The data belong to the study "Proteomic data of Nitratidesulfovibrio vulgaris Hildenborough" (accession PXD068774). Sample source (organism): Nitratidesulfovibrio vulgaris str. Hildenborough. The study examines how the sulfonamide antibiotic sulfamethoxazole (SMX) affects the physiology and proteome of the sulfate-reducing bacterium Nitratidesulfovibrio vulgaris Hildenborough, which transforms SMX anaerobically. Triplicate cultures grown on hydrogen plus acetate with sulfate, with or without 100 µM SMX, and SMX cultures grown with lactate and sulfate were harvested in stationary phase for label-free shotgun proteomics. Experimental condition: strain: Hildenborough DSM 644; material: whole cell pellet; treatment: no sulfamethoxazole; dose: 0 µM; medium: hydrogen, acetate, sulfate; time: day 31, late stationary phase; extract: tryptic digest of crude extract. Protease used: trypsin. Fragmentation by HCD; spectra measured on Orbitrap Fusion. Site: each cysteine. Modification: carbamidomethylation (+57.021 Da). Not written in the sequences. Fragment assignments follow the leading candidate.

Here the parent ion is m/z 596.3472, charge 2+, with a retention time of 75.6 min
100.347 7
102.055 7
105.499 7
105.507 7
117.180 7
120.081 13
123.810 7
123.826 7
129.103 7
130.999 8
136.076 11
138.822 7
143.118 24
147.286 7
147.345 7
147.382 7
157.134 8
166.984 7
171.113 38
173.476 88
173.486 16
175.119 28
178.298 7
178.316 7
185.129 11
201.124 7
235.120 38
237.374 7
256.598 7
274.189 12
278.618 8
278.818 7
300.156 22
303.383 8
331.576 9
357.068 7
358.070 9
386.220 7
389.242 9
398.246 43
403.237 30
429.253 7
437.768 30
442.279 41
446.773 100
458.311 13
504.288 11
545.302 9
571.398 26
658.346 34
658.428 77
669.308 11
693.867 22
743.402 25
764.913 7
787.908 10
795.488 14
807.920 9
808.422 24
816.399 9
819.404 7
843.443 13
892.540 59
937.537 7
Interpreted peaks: y1 175.119; y4 458.311; y5 571.398; y6 658.428; y7 795.488; y7^2 398.246; y8 892.540; y8^2 446.773; y9^2 504.288; b2 185.129; b3 300.156; y7-18^2 389.242; y8-18^2 437.768; a2 157.134
Candidate: LADPHSLGLIR
Reliability: 99%
Theoretical neutral mass: 1190.6772 Da | Precursor error: +2.3 ppm | Intensity explained: 39% | Bond coverage: 7 of 10 | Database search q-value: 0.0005 | Protein's organism: Nitratidesulfovibrio vulgaris | Stretches of unproven order: L1-A2, G8-I10